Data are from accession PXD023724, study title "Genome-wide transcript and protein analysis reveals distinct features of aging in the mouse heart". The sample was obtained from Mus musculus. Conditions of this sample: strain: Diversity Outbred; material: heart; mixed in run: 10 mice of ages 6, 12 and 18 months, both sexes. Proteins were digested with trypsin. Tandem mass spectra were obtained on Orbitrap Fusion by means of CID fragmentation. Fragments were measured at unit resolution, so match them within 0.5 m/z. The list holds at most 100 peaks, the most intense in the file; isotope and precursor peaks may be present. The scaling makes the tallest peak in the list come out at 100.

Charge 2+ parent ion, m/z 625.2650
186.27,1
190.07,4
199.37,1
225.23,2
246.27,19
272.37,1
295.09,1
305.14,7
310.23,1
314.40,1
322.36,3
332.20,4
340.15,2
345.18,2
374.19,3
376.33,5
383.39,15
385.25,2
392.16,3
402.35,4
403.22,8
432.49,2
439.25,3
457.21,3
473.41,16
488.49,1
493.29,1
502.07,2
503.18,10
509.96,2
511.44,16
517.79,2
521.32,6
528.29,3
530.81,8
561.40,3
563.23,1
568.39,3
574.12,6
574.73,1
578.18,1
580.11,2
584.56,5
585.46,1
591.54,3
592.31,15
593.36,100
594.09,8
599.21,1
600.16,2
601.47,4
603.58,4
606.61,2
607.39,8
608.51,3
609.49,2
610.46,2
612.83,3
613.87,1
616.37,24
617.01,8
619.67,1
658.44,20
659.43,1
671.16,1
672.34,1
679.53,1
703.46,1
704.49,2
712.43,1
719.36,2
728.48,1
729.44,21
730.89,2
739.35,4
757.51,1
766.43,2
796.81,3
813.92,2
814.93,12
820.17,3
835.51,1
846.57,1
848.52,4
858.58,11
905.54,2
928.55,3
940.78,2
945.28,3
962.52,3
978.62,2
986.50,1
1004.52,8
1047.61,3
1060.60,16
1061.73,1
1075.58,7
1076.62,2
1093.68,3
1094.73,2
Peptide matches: {"(+42.01)-M(+15.99)DSEAFQHAR": "near certain"}
PTMs: acetylation on the N-terminus and oxidation on M1; Elemental formula: C51H76N16O19S; Mass error: -3.1 ppm; Share of listed intensity explained: 43%; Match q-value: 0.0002; Protein: RelA-associated inhibitor (Ppp1r13l, Q5I1X5); Precursor neutral mass: 1248.515 Da; Stretches of unproven order: none
Annotated peaks: 616.37: parent-H2O(2+), 729.44: y6, 658.44: y5, 246.27: y2, 473.41: y8(2+), 1060.60: y9, 511.44: y4, 592.31: b5, 383.39: y3, 858.58: y7, 503.18: b4-H2O, 1004.52: b8, 305.14: b2, 1075.58: b9, 521.32: b4, 739.35: b6, 190.07: b1, 392.16: b3, 374.19: b3-H2O, 928.55: y8-NH3, 1076.62: b9 iso1, 659.43: y5 iso1, 1061.73: y9 iso1